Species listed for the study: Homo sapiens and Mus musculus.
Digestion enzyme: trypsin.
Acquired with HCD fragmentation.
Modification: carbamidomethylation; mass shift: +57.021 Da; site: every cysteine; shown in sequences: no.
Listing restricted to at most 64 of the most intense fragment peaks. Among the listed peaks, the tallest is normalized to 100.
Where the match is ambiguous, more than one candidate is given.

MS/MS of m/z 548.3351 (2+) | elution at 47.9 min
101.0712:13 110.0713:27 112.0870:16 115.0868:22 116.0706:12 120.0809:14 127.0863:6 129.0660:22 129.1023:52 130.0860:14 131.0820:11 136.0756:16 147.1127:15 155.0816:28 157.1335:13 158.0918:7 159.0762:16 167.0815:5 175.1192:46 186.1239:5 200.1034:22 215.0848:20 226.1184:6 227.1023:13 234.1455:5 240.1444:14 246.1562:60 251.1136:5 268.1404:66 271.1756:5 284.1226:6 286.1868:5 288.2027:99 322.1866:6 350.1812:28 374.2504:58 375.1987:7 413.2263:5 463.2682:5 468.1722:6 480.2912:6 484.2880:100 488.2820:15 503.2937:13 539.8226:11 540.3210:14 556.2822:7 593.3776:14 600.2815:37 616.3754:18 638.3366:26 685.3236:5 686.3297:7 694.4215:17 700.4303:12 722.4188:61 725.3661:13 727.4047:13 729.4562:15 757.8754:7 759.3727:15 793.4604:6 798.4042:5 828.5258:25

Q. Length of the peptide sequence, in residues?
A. Peptide length = 9 residues.

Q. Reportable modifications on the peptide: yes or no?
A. Yes, cyclisation to pyroglutamate on the N-terminus.

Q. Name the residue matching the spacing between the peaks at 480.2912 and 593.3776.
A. The two peaks differ by 113.0864; this matches leucine or isoleucine (L/I), residue mass 113.0841.

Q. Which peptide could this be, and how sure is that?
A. [-17.0265]-QRVLLEARK, 0.99

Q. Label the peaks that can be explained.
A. 101.0712 = imm. Q | 112.0870 = imm. R-NH3 | 129.1023 = y1-H2O | 130.0860 = y1-NH3 | 147.1127 = y1 | 240.1444 = a2 | 251.1136 = b2-NH3 | 268.1404 = b2 | 286.1868 = y2-NH3 | 350.1812 = b3-NH3 | 374.2504 = y3 | 463.2682 = b4-NH3 | 480.2912 = b4 | 503.2937 = y4 | 539.8226 = precursor-NH3^2 | 540.3210 = precursor-NH3^2 13C | 593.3776 = b5 | 616.3754 = y5 | 694.4215 = a6 | 722.4188 = b6 | 729.4562 = y6 | 793.4604 = b7 | 828.5258 = y7

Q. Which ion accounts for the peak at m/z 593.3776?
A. At m/z 593.3776: b5, corresponding to the first 5 residues (QRVLL), charge 1+.